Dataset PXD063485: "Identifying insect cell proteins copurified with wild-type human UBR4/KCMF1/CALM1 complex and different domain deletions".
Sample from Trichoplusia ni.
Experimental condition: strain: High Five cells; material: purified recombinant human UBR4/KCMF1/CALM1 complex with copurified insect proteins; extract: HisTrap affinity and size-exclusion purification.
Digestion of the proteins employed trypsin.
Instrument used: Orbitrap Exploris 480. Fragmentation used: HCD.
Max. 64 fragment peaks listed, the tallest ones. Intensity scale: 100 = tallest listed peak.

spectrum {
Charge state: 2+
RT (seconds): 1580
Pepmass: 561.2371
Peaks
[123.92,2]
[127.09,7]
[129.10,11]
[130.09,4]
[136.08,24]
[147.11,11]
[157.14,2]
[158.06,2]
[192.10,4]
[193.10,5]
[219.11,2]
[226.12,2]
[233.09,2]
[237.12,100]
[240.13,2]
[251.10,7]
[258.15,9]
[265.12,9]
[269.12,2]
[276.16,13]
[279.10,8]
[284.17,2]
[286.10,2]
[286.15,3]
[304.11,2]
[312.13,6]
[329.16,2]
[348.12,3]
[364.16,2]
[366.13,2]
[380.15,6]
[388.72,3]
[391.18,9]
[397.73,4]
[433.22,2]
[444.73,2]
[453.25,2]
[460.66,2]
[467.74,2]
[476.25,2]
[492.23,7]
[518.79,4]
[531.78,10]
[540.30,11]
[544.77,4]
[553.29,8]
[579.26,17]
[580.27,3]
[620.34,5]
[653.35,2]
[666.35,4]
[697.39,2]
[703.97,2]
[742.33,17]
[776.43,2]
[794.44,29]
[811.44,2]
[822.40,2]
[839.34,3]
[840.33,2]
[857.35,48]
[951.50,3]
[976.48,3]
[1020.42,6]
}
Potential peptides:
#1 TYDYSTDEK: very high, 99%
Formula: C48H68N10O21
Precursor mass error: +3.2 ppm
Share of listed intensity explained: 67%
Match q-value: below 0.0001
From protein: Uncharacterized protein LOC113498449 (LOC113498449, A0A7E5W0W7)
Position in protein: 1260-1268
Observed mass: 1120.460 Da
Order not fixed by the main ion series: none
Fragment matches:
m/z 129.10: y1-H2O
m/z 130.09: y1-NH3
m/z 136.08: imm Y
m/z 147.11: y1
m/z 233.09: int. YS-H2O
m/z 237.12: a2
m/z 251.10: int. YS
m/z 258.15: y2-H2O
m/z 265.12: b2
m/z 276.16: y2
m/z 279.10: int. YD
m/z 286.10: int. STD-H2O
m/z 304.11: int. STD
m/z 348.12: int. DYS-H2O
m/z 366.13: int. DYS
m/z 380.15: b3
m/z 391.18: y3
m/z 492.23: y4
m/z 579.26: y5
m/z 742.33: y6
m/z 839.34: y7-H2O
m/z 840.33: y7-NH3
m/z 857.35: y7
m/z 1020.42: y8